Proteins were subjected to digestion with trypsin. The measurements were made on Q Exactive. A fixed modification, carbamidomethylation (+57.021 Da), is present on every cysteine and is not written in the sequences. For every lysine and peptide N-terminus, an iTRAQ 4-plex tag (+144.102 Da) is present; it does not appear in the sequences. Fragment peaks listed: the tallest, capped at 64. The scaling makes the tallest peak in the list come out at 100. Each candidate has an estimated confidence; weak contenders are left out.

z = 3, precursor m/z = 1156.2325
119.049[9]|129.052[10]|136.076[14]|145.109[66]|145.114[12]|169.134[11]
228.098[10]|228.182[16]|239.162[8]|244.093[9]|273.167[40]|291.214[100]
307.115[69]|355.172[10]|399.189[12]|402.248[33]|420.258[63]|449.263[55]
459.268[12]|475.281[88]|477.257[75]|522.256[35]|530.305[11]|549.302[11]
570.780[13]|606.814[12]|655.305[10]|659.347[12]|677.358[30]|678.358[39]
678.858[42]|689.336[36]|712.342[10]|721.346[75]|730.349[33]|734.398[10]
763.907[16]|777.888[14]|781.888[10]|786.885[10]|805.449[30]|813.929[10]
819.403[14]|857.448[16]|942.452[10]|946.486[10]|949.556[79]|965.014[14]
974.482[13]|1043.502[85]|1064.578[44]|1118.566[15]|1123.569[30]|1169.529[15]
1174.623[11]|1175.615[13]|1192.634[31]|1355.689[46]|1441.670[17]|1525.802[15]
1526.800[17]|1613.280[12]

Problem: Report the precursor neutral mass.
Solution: Result 3465.676 Da; calc: (m/z − 1.00728) × 3.

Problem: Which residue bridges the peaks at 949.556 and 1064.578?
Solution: Gap of 115.022 observed, consistent with residue mass 115.027 for aspartate (D).

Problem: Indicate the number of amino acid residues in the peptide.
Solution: 26 residues.

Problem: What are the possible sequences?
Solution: QGFPDRES[Phospho]PVSDLTSTGLYQDKQEEK 99%

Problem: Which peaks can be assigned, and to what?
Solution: 136.08 is immonium Y; 145.11 is cleaved tag; 244.09 is internal-QD; 273.17 is b1; 291.21 is y1; 399.19 is internal-PVSD; 402.25 is y2-H2O; 420.26 is y2; 449.26 is a3; 475.28 is y5^2+; 477.26 is b3; 522.26 is b8-H3PO4^2+; 530.31 is internal-KQE; 549.30 is y3; 570.78 is b9-H3PO4^2+; 659.35 is y4-H2O; 677.36 is y4; 678.36 is y8^2+; 678.86 is y8^2+ isotope; 689.34 is b5; 721.35 is b12-H3PO4^2+; 777.89 is b13-H3PO4^2+; 813.93 is y11^2+; 857.45 is y12^2+; 946.49 is a7; 949.56 is y5; 974.48 is b7; 1043.50 is b8-H3PO4; 1064.58 is y6; 1123.57 is parent-H3PO4^3+; 1174.62 is y7-H2O; 1175.62 is y7-NH3; 1192.63 is y7; 1355.69 is y8; 1441.67 is b12-H3PO4; 1525.80 is y10; 1526.80 is y10 isotope

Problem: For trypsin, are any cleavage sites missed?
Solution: Yes, 2; the enzyme did not cut after R6 and K22.

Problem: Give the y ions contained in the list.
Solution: y1, y2, y3, y4, y5, y6, y7, y8, y10, y11 and y12.